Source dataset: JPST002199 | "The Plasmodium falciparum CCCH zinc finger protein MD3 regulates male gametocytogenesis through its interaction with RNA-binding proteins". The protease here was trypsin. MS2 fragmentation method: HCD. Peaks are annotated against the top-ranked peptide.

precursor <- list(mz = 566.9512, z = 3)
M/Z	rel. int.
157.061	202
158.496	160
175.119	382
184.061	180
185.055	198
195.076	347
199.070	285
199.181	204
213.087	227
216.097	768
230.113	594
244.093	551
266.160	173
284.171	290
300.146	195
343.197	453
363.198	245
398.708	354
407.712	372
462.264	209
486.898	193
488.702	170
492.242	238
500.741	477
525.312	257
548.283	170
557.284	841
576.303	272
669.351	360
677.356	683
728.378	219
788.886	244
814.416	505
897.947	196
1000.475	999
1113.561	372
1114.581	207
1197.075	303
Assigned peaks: 175.119 y1; 363.198 y3; 462.264 y4; 576.303 y5; 677.356 y6; 814.416 y7; 407.712 y7^2+; 1000.475 y9; 500.741 y9^2+; 1113.561 y10; 557.284 y10^2+; 728.378 y13^2+; 244.093 b2; 398.708 y7-H2O^2+; 548.283 y10-H2O^2+; 669.351 y12-NH3^2+; 216.097 a2; 230.113 TQ internal; 343.197 TQL internal; 1114.581 y10 iso1
Ranked matches:
#1 NETQLLGEHTNVSTR [99%]
Modified residues: none; Calculated monoisotopic mass: 1697.8333 Da; Precursor error: -0.9 ppm; Backbone bonds with an ion: 9 of 14; Order taken from the database: N1-E2, T3-L5, G7-E8, S13-T14